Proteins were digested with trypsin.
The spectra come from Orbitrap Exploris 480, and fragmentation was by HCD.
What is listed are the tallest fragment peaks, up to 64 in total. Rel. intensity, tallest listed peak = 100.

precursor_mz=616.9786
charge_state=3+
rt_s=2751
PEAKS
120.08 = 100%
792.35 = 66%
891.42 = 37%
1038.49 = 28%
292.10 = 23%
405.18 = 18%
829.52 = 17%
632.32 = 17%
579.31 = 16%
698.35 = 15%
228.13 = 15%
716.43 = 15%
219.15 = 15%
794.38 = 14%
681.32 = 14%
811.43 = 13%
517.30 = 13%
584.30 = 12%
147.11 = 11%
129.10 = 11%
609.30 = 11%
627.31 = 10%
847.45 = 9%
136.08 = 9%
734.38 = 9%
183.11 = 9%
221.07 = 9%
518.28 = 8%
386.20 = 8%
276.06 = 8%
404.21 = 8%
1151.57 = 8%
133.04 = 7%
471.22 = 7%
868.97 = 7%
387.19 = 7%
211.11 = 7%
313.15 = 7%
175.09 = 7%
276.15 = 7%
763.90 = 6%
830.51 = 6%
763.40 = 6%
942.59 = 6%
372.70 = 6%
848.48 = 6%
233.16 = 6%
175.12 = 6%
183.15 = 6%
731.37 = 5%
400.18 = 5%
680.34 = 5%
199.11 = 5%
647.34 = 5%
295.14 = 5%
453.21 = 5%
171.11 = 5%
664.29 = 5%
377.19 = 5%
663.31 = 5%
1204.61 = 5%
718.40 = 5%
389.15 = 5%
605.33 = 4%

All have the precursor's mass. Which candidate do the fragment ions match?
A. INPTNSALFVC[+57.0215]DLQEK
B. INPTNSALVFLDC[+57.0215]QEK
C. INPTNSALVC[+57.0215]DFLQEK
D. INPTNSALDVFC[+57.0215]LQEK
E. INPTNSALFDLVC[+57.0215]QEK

The answer is A. The matched b and y ions number 13 for A, 10 for B, 10 for C, 10 for D and 11 for E.

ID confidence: 99%
Ion assignments: imm F = 120.08 | y1-H2O = 129.10 | imm C(cam) = 133.04 | y1 = 147.11 | PT-CO internal = 171.11 | PT internal = 199.11 | b2-NH3 = 211.11 | b2 = 228.13 | C[+57.0215]D internal = 276.06 | y2 = 276.15 | NPT-H2O internal = 295.14 | NPT internal = 313.15 | y3-H2O = 386.20 | C[+57.0215]DL internal = 389.15 | PTNS internal = 400.18 | y3 = 404.21 | PTNSA internal = 471.22 | y4 = 517.30 | PTNSAL internal = 584.30 | b6-H2O = 609.30 | b6 = 627.31 | y5 = 632.32 | b7-H2O = 680.34 | b7-NH3 = 681.32 | b7 = 698.35 | y6 = 792.35 | b8 = 811.43 | y7 = 891.42 | y8 = 1038.49 | y9 = 1151.57